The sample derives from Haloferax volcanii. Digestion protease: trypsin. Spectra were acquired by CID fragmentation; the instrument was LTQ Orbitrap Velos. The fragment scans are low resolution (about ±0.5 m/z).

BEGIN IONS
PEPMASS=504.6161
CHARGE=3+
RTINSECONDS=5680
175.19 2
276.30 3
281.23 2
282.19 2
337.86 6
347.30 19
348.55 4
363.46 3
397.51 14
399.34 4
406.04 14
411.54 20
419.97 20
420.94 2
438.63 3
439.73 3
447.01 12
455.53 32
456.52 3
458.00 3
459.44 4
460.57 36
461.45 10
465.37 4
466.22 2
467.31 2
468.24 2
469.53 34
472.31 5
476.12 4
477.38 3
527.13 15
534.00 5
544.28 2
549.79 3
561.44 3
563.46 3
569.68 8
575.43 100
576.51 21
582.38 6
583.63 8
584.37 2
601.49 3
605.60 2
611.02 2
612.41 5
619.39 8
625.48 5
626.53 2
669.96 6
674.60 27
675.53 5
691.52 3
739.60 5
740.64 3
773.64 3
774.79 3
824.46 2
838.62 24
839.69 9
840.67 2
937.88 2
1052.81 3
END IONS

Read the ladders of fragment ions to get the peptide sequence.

The precursor m/z of 504.6161 at charge 3+ translates to a neutral mass of 1510.826 Da.

y ions in order from the C-terminus, measured from water plus a proton (19.018):
y1 175.19: +156.17 = R
y2 276.30: +101.11 = T
y3 347.30: +71.00 = A
y5 575.43: +228.13 = a gap, perhaps D + L/I, or E + V, or M + P, or N + N
y6 674.60: +99.17 = V
y7 773.64: +99.04 = V
From the last y ion up to MH+: 738.19 = residues not identified by this step

b ladder, read from the N-terminal end, beginning with a proton (1.007):
b(n) 399.34: +398.33 = residues not identified by this step
b(n) 625.48: +226.14 = a gap, perhaps E + P, or L/I + L/I
b(n) 739.60: +114.12 = N
b(n) 838.62: +99.02 = V
b(n) 1052.81: +214.19 = a gap, perhaps D + V, or L/I + T

b 1052.81 plus y 575.43 differs from the neutral mass plus two protons by 115.40 = D
b 1052.81 plus y 347.30 differs from the neutral mass plus two protons by 112.73 = L/I

These steps get as far as [398.33][226.14]NVVDLATR, leaving the gaps open. L is written for L/I.

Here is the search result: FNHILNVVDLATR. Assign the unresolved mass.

The gap of 398.33 is FNH, calculated 398.170.
The gap of 226.14 is IL, calculated 226.168.
Total: 1510.826 Da calculated, 1510.826 Da from the precursor.

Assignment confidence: firm
Explained peaks:
175.19 y1
276.30 y2
337.86 y6 2+
347.30 y3
399.34 b3
419.97 b7 2+
460.57 y4 or b8-H2O 2+
469.53 b8 2+
527.13 b9 2+
575.43 y5
576.51 y5 isotope
583.63 b10 2+
625.48 b5
626.53 b5 isotope
674.60 y6
675.53 y6 isotope
739.60 b6
773.64 y7
838.62 b7
839.69 b7 isotope
1052.81 b9